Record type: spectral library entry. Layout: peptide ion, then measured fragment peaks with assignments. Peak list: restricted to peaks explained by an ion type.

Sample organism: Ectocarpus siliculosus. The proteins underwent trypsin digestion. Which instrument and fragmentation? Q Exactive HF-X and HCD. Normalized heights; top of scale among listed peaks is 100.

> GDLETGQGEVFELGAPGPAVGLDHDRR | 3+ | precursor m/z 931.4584
m=258.144 h=7 = a3
m=286.139 h=34 = b3
m=287.137 h=10 = int(TGQ)
m=331.220 h=34 = y2
m=415.176 h=12 = b4
m=434.721 h=9 = y7^2+
m=498.216 h=7 = b5-H2O
m=516.228 h=12 = b5
m=565.298 h=8 = y4-H2O
m=583.307 h=27 = y4
m=645.339 h=51 = y12^2+
m=680.853 h=7 = y13^2+
m=683.293 h=8 = b7-H2O
m=709.368 h=33 = y14^2+
m=765.910 h=26 = y15^2+
m=830.435 h=18 = y16^2+
m=868.429 h=8 = y7
m=887.390 h=8 = b9
m=903.967 h=48 = y17^2+
m=953.503 h=38 = y18^2+
m=1018.020 h=16 = y19^2+
m=1037.526 h=9 = y20-H2O^2+
m=1046.530 h=100 = y20^2+
m=1102.050 h=17 = y21-NH3^2+
m=1110.568 h=22 = y21^2+
m=1130.563 h=16 = y22-NH3^2+
m=1139.078 h=95 = y22^2+
m=1180.609 h=8 = y23-H2O^2+
m=1181.092 h=18 = y23-NH3^2+
m=1189.604 h=92 = y23^2+
m=1245.115 h=9 = y24-H2O^2+
m=1245.609 h=18 = y24-NH3^2+
m=1254.121 h=23 = y24^2+
P(correct): 99%